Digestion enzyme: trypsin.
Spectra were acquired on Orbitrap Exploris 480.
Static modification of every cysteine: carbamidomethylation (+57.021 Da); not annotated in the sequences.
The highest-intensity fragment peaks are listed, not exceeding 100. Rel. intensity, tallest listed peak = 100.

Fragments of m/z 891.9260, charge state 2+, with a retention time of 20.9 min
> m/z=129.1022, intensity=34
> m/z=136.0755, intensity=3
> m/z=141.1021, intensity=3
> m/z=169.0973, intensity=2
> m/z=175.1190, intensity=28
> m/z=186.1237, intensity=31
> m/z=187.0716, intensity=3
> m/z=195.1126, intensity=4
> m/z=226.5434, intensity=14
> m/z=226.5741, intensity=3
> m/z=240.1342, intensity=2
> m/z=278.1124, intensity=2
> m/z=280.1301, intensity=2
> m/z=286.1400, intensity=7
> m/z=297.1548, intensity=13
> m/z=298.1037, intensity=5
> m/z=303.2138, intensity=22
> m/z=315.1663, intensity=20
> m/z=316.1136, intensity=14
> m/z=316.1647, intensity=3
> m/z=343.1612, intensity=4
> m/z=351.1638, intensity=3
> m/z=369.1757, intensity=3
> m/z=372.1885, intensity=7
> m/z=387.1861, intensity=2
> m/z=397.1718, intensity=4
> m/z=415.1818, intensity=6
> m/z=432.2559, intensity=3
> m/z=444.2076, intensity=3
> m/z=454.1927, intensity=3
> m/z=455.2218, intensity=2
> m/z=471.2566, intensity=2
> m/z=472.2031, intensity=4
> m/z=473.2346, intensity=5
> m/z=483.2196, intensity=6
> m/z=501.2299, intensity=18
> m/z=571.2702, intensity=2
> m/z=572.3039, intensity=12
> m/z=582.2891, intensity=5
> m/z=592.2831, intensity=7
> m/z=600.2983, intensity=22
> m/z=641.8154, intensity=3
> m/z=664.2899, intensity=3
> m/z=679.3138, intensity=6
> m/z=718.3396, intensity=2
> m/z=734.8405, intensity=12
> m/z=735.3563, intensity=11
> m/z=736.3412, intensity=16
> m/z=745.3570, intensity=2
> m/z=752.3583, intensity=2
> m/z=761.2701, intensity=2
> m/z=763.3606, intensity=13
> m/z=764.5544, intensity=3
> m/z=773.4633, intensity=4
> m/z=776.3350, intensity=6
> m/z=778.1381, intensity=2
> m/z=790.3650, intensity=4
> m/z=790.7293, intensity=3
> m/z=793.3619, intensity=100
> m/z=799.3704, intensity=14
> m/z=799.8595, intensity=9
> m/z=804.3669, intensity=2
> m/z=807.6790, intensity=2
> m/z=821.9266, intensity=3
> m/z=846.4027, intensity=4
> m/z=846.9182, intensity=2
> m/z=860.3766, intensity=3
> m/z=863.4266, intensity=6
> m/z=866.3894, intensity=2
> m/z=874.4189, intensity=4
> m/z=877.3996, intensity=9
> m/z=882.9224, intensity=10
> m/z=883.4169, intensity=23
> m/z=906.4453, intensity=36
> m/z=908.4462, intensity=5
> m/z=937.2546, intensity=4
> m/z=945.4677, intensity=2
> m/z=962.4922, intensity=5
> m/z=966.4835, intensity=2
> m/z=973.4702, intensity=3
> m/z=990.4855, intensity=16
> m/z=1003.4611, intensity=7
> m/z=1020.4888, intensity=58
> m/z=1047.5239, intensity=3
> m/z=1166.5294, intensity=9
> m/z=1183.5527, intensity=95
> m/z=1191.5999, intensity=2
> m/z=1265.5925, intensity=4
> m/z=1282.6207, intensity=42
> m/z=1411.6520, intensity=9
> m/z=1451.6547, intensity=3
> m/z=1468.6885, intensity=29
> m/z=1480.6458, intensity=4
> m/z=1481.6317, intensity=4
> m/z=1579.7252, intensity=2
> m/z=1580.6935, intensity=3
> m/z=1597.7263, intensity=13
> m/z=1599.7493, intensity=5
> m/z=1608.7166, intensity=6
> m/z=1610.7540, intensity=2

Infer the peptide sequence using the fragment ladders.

The precursor has m/z 891.9260 and charge 2+, which gives a neutral mass of 1781.837 Da.

Beginning at water plus a proton (19.018), read the y ions from the C-terminus:
y1 175.1190: +156.1012 = R
y2 303.2138: +128.0948 = K
y3 432.2559: +129.0421 = E
y4 592.2831: +160.0272 = C(+57.02)
y5 679.3138: +87.0307 = S
y6 736.3412: +57.0274 = G
y7 793.3619: +57.0207 = G
y8 906.4453: +113.0834 = L/I
y9 1020.4888: +114.0435 = N
y10 1183.5527: +163.0639 = Y
y11 1282.6207: +99.0680 = V
y12 1411.6520: +129.0313 = E
y13 1468.6885: +57.0365 = G
y14 1597.7263: +129.0378 = E
Last y ion to MH+: 185.12 = a gap that fits G + K (order open)

Take a proton (1.007) as the start and read the b series from the N-terminus:
b2 186.1237: +185.1164 = a gap that fits G + K (order open)
b3 315.1663: +129.0426 = E
b4 372.1885: +57.0222 = G
b5 501.2299: +129.0414 = E
b6 600.2983: +99.0684 = V
b7 763.3606: +163.0623 = Y
b8 877.3996: +114.0390 = N
b9 990.4855: +113.0859 = L/I
b ion 1480.6458: +490.1603 = an open gap
From the last b ion up to MH+ less water: 284.19 = a gap that fits K + R (order open)

Partial sequence: <185.1164>EGEVYNLGGSCEKR. L stands for leucine or isoleucine, which have the same mass.

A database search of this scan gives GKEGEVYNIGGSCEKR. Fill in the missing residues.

185.1164: GK, 185.116 by calculation
The whole peptide comes to 1781.837 Da, against 1781.837 measured.

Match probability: 99%
Matched peaks: Y immonium = 136.0755, b2-NH3+ = 169.0973, y1+ = 175.1190, b2+ = 186.1237, internal EG = 187.0716, internal YN = 278.1124, internal GEV = 286.1400, b3-H2O+ = 297.1548, internal EGE-H2O = 298.1037, y2+ = 303.2138, b3+ = 315.1663, internal EGE = 316.1136, b4+ = 372.1885, internal EGEV = 415.1818, y3+ = 432.2559, internal KEGE = 444.2076, a5+ = 473.2346, b5-H2O+ = 483.2196, b5+ = 501.2299, a6+ = 572.3039, b6-H2O+ = 582.2891, y4+ = 592.2831, b6+ = 600.2983, y11++ = 641.8154, y5+ = 679.3138, y13++ = 734.8405, y6+ = 736.3412, b7-H2O+ = 745.3570, b7+ = 763.3606, y7-NH3+ = 776.3350, y14-H2O++ = 790.3650, y7+ = 793.3619, y14++ = 799.3704, b8-NH3+ = 860.3766, b8+ = 877.3996, precursor-H2O++ = 882.9224, precursor-NH3++ = 883.4169, y8+ = 906.4453, a9+ = 962.4922, b9-NH3+ = 973.4702, b9+ = 990.4855, y9-NH3+ = 1003.4611, y9+ = 1020.4888, y10-NH3+ = 1166.5294, y10+ = 1183.5527, y11-NH3+ = 1265.5925, y11+ = 1282.6207, y12+ = 1411.6520, y13-NH3+ = 1451.6547, y13+ = 1468.6885, b14+ = 1480.6458, y14-H2O+ = 1579.7252, y14-NH3+ = 1580.6935, y14+ = 1597.7263, b15+ = 1608.7166